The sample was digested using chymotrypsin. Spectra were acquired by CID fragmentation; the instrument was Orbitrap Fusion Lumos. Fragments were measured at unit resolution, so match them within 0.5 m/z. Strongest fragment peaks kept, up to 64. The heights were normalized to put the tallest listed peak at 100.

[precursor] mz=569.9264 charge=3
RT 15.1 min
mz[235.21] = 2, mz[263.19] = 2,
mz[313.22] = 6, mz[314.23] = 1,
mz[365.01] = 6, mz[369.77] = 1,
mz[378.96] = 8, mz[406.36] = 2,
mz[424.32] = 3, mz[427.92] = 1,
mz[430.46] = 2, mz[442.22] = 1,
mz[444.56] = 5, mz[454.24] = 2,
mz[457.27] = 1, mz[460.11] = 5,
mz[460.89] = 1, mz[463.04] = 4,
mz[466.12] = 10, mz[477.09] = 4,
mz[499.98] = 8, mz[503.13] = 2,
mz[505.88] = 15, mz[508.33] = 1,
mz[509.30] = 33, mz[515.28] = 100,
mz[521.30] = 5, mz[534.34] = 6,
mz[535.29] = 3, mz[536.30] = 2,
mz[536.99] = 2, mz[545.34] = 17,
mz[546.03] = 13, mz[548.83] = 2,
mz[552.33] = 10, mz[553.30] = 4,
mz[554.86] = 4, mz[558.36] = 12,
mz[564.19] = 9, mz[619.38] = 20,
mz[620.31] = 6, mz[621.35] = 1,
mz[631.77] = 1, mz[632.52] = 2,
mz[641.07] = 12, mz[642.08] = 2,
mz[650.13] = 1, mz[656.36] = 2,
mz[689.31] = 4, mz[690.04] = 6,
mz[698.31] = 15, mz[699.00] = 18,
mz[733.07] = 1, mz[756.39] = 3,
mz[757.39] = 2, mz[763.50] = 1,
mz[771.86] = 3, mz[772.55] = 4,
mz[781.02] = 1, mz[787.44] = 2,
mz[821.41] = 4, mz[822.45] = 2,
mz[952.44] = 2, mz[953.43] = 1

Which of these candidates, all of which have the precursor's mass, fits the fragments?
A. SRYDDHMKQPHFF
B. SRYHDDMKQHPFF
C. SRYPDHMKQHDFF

Answer: C
Matched b and y ions stand at 5 for A, 5 for B and 15 for C.

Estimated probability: 0.99
Ion assignments:
313.22 → y2
378.96 → b6++
466.12 → b11+++
515.28 → b12+++
545.34 → y8++
564.19 → parent-H2O+++
619.38 → b5
620.31 → b5 isotope
641.07 → b10++
698.31 → b11++
756.39 → b6
757.39 → b6 isotope
771.86 → b12++
821.41 → y6
822.45 → y6 isotope
952.44 → y7
953.43 → y7 isotope